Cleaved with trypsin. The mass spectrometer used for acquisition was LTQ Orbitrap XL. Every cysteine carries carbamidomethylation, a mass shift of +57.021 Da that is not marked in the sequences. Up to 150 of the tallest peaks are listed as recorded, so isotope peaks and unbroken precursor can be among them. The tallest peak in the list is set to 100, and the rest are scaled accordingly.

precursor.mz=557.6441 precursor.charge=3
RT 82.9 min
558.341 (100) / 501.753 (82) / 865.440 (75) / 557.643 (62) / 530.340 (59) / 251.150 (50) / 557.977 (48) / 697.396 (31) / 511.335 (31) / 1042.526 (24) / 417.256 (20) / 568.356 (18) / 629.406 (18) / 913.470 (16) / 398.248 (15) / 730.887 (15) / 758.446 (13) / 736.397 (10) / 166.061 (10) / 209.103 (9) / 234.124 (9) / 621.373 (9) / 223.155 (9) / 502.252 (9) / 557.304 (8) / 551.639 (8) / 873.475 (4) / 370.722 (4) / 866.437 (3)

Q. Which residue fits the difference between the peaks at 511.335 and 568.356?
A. Peak-to-peak difference 57.021; matches glycine (G), residue mass 57.021.

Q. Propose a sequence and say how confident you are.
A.
1. RQIIGETDEVLNRK (confidence 95%)

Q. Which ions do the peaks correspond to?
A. y_3+ = 417.256, y_4+ = 530.340, y_5+ = 629.406, y_6+ = 758.446, y_7+ = 873.475, b_3+ = 398.248, b_4+ = 511.335, b_5+ = 568.356, b_6+ = 697.396, b_8+ = 913.470, b_9+ = 1042.526, y_6-H2O++ = 370.722, parent-H2O+++ = 551.639, parent+++ = 557.643, parent+++ M+1 = 557.977